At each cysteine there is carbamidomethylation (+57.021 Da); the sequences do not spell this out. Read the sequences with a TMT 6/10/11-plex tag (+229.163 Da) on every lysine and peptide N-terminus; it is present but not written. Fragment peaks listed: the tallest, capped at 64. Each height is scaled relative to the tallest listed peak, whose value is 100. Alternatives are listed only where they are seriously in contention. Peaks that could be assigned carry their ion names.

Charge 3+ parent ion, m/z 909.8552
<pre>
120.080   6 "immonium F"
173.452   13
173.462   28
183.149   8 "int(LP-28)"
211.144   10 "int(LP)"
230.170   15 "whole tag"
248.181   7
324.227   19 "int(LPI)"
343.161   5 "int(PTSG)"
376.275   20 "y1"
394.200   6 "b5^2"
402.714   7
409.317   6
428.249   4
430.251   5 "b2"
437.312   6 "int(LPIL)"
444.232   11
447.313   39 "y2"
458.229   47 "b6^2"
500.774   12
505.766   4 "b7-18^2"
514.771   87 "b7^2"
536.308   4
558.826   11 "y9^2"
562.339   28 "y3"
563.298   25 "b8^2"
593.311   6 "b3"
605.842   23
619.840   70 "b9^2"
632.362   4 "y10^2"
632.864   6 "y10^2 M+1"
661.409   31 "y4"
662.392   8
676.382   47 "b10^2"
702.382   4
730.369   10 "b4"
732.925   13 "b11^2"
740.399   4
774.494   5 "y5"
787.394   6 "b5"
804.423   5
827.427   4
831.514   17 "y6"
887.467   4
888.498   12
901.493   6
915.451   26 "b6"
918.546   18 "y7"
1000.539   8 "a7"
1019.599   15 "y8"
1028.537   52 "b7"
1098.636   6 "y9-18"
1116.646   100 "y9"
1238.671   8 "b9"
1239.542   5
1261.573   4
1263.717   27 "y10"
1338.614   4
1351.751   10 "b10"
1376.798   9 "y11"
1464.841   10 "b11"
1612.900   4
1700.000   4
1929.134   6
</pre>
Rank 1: AEYHGQLPILIFPTSGIVDAK
Confidence: 0.99
Share of listed intensity explained: 82%
Protein: Cilia- and flagella-associated protein 47 (CFAP47, Q6ZTR5)
Location: 177-197
Observed mass: 2726.544 Da

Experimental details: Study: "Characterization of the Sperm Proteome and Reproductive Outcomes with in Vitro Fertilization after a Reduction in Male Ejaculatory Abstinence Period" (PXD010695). Sample origin: Homo sapiens. The sample: material: sperm from semen; clinical group: normal. Protease used: trypsin. MS2 spectra: HCD, acquired on Orbitrap Fusion.